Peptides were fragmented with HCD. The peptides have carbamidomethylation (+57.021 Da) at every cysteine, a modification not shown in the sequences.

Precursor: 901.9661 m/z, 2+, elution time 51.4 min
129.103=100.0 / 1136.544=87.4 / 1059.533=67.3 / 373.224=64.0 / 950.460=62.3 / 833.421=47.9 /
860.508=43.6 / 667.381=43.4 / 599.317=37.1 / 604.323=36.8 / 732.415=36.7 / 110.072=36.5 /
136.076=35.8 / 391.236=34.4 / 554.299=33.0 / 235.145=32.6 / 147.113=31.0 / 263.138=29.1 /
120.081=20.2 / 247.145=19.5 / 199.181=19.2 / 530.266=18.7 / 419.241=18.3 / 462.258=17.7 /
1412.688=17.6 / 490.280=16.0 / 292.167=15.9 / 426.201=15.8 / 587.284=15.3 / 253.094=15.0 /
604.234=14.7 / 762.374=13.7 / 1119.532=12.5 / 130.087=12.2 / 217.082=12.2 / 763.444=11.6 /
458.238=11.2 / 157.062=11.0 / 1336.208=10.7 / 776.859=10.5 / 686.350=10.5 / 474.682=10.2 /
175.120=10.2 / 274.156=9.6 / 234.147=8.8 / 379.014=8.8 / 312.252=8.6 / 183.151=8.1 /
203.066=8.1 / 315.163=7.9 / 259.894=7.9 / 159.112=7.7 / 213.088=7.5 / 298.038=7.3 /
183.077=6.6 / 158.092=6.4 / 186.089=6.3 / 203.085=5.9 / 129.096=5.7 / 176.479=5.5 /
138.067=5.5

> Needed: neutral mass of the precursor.
In daltons, 1801.918, from (m/z − 1.00728) × 2.

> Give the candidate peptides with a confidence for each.
KYVYIWSTYHDLSK (99%)

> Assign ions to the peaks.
{"147.113": "y1", "234.147": "y2", "462.258": "y4", "599.317": "y5", "762.374": "y6", "950.460": "y8", "1136.544": "y9", "1412.688": "y11", "292.167": "b2", "391.236": "b3", "554.299": "b4", "667.381": "b5", "129.103": "y1-H2O", "130.087": "y1-NH3", "274.156": "b2-H2O", "373.224": "b3-H2O", "235.145": "int. YV-CO", "253.094": "int. HD", "263.138": "int. YV", "426.201": "int. YVY", "110.072": "immonium H", "136.076": "immonium Y"}

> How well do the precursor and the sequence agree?
The error is +7.6 ppm relative to the theoretical m/z of 901.9592.

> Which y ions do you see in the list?
y1, y2, y4, y5, y6, y8, y9 and y11.

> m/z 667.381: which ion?
The ion b5 gives the peak at m/z 667.381; it corresponds to the first 5 residues (KYVYI), charge 1+.